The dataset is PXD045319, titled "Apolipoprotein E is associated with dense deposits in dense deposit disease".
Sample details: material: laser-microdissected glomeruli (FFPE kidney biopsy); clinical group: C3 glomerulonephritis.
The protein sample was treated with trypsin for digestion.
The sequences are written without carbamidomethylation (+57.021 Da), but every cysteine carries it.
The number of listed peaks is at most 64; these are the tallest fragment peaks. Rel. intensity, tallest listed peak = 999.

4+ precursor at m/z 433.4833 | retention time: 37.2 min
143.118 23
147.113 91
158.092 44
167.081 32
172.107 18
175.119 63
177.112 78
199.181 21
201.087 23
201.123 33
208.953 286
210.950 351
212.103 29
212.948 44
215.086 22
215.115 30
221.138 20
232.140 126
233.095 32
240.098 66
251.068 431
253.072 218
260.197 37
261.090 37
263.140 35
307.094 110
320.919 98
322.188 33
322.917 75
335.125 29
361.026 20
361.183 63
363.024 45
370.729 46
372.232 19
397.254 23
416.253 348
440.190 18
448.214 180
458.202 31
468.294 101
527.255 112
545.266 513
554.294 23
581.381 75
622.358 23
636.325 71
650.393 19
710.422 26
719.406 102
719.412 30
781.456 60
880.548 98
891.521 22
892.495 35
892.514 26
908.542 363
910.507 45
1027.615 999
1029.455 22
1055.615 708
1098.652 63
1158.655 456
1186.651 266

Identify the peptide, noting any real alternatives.
LRLSNRPAFMPSEGR [near certain, 99%]

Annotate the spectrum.
158.092 [y1-17]; 175.119 [y1]; 215.115 [y2-17]; 232.140 [y2]; 361.183 [y3]; 370.729 [b6^2]; 448.214 [y4]; 527.255 [y5-18]; 545.266 [y5]; 880.548 [a8]; 891.521 [b8-17]; 908.542 [b8]; 1027.615 [a9]; 1055.615 [b9]; 1158.655 [a10]; 1186.651 [b10]